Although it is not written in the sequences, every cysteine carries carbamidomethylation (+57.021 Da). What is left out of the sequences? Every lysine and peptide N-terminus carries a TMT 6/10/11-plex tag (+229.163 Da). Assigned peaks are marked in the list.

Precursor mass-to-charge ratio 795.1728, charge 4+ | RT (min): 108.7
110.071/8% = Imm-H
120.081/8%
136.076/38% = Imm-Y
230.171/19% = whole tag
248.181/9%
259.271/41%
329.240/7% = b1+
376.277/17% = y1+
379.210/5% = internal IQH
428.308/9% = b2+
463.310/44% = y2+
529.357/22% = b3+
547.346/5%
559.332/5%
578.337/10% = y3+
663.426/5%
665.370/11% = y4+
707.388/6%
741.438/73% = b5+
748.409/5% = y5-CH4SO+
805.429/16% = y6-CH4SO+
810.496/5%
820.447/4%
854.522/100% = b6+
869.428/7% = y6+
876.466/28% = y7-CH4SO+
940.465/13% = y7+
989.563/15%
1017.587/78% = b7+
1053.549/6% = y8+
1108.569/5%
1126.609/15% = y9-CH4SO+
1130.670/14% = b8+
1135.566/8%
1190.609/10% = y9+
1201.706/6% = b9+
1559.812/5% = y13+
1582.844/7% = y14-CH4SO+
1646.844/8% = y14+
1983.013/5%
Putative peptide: VVTPDLYIACGISGAIQHLAGM(ox)SN(deam)SK (0.99)
Formula: C133[13C]8H231N33[15N]2O43S2; Error: +0.2 ppm; Bond coverage: 18 of 25; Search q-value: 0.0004; Source protein: Electron transfer flavoprotein subunit alpha (etfA, P94551); Residues: 257-282; Taxon: Bacillus subtilis; Neutral mass: 3176.662 Da

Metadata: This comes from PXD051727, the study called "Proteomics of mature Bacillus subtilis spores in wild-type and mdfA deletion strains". Sample origin: Bacillus subtilis PY79. Experimental condition: strain: PY79; material: mature spores; extract: high pH reversed-phase peptide fraction; fraction: 7. The proteins underwent trypsin digestion. The mass spectrometer used for acquisition was Orbitrap Fusion.